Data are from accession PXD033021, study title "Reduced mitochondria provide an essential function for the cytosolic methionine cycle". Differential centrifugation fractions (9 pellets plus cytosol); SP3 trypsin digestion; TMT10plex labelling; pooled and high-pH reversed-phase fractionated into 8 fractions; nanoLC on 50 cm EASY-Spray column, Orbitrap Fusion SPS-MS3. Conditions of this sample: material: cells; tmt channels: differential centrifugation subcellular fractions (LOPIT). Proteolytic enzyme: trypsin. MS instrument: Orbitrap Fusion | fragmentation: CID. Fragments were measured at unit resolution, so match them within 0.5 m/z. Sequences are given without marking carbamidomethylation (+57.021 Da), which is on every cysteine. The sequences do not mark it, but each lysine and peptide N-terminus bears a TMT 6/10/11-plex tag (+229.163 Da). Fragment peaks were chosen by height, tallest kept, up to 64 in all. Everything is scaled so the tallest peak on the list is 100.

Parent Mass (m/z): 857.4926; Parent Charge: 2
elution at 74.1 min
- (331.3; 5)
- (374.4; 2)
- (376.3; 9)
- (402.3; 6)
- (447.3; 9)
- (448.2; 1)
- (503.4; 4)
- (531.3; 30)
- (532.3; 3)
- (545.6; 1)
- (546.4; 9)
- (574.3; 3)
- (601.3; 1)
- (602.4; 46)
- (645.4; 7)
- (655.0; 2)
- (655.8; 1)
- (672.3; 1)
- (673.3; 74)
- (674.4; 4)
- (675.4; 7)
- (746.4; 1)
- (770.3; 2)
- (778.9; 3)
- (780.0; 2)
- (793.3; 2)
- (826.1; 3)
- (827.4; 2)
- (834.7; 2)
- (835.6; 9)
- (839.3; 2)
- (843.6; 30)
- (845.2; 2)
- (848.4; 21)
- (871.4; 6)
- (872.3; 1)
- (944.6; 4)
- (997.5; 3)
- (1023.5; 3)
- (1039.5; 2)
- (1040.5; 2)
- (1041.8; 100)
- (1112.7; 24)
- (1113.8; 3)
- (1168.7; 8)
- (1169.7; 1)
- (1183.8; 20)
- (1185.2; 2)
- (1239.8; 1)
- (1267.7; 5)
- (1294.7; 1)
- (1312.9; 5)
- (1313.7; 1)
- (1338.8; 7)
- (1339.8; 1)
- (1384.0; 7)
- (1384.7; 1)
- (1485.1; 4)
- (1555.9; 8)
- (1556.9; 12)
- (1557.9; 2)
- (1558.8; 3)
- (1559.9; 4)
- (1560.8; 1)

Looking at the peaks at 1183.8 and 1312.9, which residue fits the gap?
The separation is 129.1, consistent with glutamate (E) at residue mass 129.0.

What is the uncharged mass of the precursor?
By the relation M = (m/z − 1.00728) × 2, M is 1712.971 Da.

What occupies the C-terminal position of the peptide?
K, lysine.

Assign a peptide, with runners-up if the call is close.
TAEAAPTPAEVAK 0.99

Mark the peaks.
376.3 y1+; 447.3 y2+; 546.4 y3+; 675.4 y4+; 843.6 y6+; 944.6 y7+; 1041.8 y8+; 1112.7 y9+; 1183.8 y10+; 1312.9 y11+; 1384.0 y12+; 331.3 b1+; 402.3 b2+; 531.3 b3+; 602.4 b4+; 673.3 b5+; 770.3 b6+; 871.4 b7+; 1039.5 b9+; 1168.7 b10+; 1267.7 b11+; 1338.8 b12+; 1023.5 y8-H2O+; 503.4 a3+; 574.3 a4+; 645.4 a5+; 848.4 p-H2O++; 448.2 y2+ isotope; 532.3 b3+ isotope; 674.4 b5+ isotope; 872.3 b7+ isotope; 1040.5 b9+ isotope; 1113.8 y9+ isotope; 1169.7 b10+ isotope; 1339.8 b12+ isotope

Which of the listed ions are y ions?
y1, y2, y3, y4, y6, y7, y8, y9, y10, y11 and y12.

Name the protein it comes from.
Uncharacterized protein (PAPYR_4181, A0ABQ8UR10), residues 100 to 112.